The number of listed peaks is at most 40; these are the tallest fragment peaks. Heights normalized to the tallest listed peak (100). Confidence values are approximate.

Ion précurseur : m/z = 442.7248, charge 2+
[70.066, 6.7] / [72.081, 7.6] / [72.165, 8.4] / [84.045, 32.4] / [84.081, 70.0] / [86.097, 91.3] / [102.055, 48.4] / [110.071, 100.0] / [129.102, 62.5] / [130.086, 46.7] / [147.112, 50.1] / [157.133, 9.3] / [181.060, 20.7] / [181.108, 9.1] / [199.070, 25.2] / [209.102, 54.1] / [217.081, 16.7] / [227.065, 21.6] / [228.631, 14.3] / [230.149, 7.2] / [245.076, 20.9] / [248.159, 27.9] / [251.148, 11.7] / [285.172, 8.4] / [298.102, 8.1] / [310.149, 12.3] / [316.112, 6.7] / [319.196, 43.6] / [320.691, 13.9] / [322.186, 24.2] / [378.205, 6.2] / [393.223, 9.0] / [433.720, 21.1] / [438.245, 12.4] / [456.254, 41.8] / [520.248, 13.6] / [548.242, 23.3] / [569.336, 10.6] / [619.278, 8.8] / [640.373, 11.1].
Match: EDALHATK 0.99
Mods: none
Calculated mass: 883.4399 Da
Precursor mass error: -5.5 ppm
Matched intensity: 91%
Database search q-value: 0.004
From protein: Chaperonin GroEL (groEL, A0A0K2G9S5)
Position in protein: 396-403
Taxon: Nitrospira moscoviensis
Precursor neutral mass: 883.435 Da
Order not shown by the fragments: none
Marked peaks: y1 at 147.112, y2 at 248.159, y3 at 319.196, y4 at 456.254, y4^2+ at 228.631, y5 at 569.336, y5^2+ at 285.172, y6 at 640.373, y6^2+ at 320.691, y7^2+ at 378.205, b2 at 245.076, b3 at 316.112, y1-H2O at 129.102, y1-NH3 at 130.086, y2-H2O at 230.149, y4-H2O at 438.245, b2-H2O at 227.065, b3-H2O at 298.102, b5-H2O at 548.242, b6-H2O at 619.278, a1 at 102.055, a2 at 217.081, p-H2O^2+ at 433.720, internal-HA-CO at 181.108, internal-HA at 209.102, internal-LH at 251.148, internal-HAT at 310.149, internal-ALH at 322.186, internal-ALHA at 393.223, E-H2O immonium at 84.045, K-NH3 immonium at 84.081, L/I immonium at 86.097, H immonium at 110.071

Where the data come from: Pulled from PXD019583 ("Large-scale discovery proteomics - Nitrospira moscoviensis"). organism=Nitrospira moscoviensis. Recorded for this sample: run type: fraction series; strain: M-1; genome: NZ_CP011801.1; material: cells; medium: NOB mineral salts medium with nitrite; setting: membrane bioreactor, steady state; extract: soluble protein fraction, high pH reversed-phase fractionated; fraction: high pH fraction 1. Digestion was done with trypsin. Acquisition was done on Q Exactive.